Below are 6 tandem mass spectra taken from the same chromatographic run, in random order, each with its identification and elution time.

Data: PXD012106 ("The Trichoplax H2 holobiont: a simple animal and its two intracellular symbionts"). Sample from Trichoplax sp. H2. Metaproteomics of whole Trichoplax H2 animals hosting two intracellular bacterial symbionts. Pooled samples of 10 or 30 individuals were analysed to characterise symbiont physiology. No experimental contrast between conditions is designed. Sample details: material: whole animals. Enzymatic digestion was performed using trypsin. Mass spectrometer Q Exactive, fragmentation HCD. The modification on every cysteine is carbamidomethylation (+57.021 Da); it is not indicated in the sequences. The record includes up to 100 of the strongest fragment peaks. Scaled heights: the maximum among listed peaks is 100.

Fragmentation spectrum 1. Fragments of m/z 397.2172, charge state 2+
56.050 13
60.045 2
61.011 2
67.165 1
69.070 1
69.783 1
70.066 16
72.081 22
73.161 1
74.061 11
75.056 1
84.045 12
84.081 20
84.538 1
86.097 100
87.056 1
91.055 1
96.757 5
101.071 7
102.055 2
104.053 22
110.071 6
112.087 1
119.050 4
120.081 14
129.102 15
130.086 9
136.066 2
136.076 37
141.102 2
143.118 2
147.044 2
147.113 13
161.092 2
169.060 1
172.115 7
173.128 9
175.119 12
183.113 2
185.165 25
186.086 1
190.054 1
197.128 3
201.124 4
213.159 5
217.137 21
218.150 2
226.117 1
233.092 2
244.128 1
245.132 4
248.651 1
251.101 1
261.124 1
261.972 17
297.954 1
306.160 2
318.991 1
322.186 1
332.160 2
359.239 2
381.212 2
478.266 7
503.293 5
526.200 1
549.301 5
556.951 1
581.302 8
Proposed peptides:
#1 MLAPYAK, confident, 98%
Fragment ions:
  147.113 y1
  218.150 y2
  381.212 y3
  478.266 y4
  549.301 y5
  245.132 b2
  129.102 y1-18
  130.086 y1-17
  201.124 y2-17
  217.137 a2
  261.124 internal-PY
  332.160 internal-APY
  70.066 imm(P)
  84.081 imm(K-17)
  86.097 imm(L/I)
  104.053 imm(M)
  136.076 imm(Y)
Eluted at 81.9 min

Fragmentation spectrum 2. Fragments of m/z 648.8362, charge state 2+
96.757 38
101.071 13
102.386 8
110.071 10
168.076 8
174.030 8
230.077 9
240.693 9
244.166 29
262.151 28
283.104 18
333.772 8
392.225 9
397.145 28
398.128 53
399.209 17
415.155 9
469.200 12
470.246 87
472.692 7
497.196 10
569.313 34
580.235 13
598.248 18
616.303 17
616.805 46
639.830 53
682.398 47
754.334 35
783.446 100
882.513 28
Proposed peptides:
#1 QGNDVTLVAHSR, confident, 99%
Fragment ions:
  262.151 y2
  399.209 y3
  470.246 y4
  569.313 y5
  682.398 y6
  783.446 y7
  392.225 y7^2
  882.513 y8
  415.155 b4
  168.076 b2-18
  283.104 b3-17
  397.145 b4-18
  398.128 b4-17
  497.196 b5-17
  598.248 b6-17
  101.071 a1
  639.830 precursor-18^2
  230.077 internal-ND
  110.071 imm(H)
Eluted at 59.1 min

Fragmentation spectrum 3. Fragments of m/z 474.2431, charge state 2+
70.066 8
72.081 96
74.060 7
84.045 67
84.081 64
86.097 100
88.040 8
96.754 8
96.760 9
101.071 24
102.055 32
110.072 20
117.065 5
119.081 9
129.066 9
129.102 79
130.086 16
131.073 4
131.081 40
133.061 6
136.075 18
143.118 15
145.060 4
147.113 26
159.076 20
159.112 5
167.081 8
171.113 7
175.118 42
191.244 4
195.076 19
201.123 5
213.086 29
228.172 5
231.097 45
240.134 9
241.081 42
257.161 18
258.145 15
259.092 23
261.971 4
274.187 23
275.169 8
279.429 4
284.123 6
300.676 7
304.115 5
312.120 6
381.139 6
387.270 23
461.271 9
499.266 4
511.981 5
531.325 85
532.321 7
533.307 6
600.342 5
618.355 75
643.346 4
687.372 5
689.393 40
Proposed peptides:
#1 EEASGSLVR, confident, 99%
Fragment ions:
  175.118 y1
  274.187 y2
  387.270 y3
  531.325 y5
  618.355 y6
  689.393 y7
  259.092 b2
  257.161 y2-17
  600.342 y6-18
  300.676 y6-18^2
  241.081 b2-18
  312.120 b3-18
  102.055 a1
  231.097 a2
  117.065 internal-SG-28
  131.081 internal-AS-28
  145.060 internal-SG
  159.076 internal-AS
  201.123 internal-SL
  240.134 internal-GSL-18
  258.145 internal-GSL
  72.081 imm(V)
  84.045 imm(E-18)
  86.097 imm(L/I)
Eluted at 53.5 min

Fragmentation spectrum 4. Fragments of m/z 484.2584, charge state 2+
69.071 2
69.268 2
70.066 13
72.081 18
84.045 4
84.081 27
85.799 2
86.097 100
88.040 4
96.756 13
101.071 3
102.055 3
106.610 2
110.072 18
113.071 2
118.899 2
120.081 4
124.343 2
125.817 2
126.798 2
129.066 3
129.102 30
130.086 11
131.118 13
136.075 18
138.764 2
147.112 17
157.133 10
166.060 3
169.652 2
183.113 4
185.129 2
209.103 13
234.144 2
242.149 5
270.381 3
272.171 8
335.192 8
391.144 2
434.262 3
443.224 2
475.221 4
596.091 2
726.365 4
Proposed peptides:
#1 IQEYVTSK, confident, 98%
Fragment ions:
  147.112 y1
  234.144 y2
  335.192 y3
  434.262 y4
  726.365 y6
  242.149 b2
  129.102 y1-18
  130.086 y1-17
  72.081 imm(V)
  84.045 imm(E-18)
  84.081 imm(K-17)
  86.097 imm(L/I)
  101.071 imm(Q)
  102.055 imm(E)
  136.075 imm(Y)
Eluted at 56.9 min

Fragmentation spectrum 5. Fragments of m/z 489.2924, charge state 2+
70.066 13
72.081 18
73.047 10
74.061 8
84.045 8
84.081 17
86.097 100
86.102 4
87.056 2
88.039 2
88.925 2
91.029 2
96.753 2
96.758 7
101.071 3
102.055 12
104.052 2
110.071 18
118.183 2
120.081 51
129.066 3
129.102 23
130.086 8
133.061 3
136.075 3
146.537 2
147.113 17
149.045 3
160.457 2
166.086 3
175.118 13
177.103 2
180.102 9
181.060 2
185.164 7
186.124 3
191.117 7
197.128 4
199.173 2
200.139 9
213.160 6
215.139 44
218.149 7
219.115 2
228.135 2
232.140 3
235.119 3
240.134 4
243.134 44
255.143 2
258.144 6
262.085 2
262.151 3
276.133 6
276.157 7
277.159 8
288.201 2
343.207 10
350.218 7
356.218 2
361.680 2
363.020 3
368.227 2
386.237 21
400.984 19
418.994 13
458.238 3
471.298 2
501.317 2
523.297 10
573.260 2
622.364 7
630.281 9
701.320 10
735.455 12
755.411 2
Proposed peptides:
#1 LEIVHPAAK, confident, 99%
Fragment ions:
  147.113 y1
  218.149 y2
  386.237 y4
  523.297 y5
  262.151 y5^2
  622.364 y6
  735.455 y7
  368.227 y7^2
  243.134 b2
  356.218 b3
  129.102 y1-18
  130.086 y1-17
  200.139 y2-18
  215.139 a2
  185.164 internal-IV-28
  213.160 internal-IV
  235.119 internal-HP
  240.134 internal-PAA
  350.218 internal-IVH
  70.066 imm(P)
  72.081 imm(V)
  84.045 imm(E-18)
  84.081 imm(K-17)
  86.097 imm(L/I)
  102.055 imm(E)
  110.071 imm(H)
Eluted at 69.8 min

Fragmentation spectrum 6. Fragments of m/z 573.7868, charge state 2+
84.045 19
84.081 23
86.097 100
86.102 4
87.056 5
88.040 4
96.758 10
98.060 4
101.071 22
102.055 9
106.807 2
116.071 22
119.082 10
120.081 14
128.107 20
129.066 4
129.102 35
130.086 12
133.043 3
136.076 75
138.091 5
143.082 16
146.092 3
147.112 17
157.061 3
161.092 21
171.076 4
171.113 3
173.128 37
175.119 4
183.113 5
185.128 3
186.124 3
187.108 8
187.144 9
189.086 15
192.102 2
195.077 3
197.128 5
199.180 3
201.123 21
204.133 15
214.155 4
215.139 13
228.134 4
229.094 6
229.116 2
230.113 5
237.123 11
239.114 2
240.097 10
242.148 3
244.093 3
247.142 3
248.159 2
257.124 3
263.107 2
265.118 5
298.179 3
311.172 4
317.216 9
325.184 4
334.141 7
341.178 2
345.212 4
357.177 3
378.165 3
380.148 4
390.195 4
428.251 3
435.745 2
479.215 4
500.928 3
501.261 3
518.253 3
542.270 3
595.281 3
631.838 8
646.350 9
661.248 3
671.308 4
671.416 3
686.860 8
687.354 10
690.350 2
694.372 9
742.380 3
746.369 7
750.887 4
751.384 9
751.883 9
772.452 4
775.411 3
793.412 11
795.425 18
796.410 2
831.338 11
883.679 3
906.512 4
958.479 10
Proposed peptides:
#1 STYTYDVIGK, confident, 99%
Fragment ions:
  147.112 y1
  204.133 y2
  317.216 y3
  694.372 y6
  795.425 y7
  958.479 y8
  189.086 b2
  129.102 y1-18
  130.086 y1-17
  186.124 y2-18
  187.108 y2-17
  171.076 b2-18
  334.141 b3-18
  161.092 a2
  378.165 internal-YDV
  479.215 internal-TYDV
  84.081 imm(K-17)
  86.097 imm(L/I)
  88.040 imm(D)
  136.076 imm(Y)
Apparently also in the isolation window: VTQQLNEIFKQNEK [z=3] - b2 201.123, y3 390.195, y4 518.253, y5 646.350, y6 793.412
Eluted at 133.7 min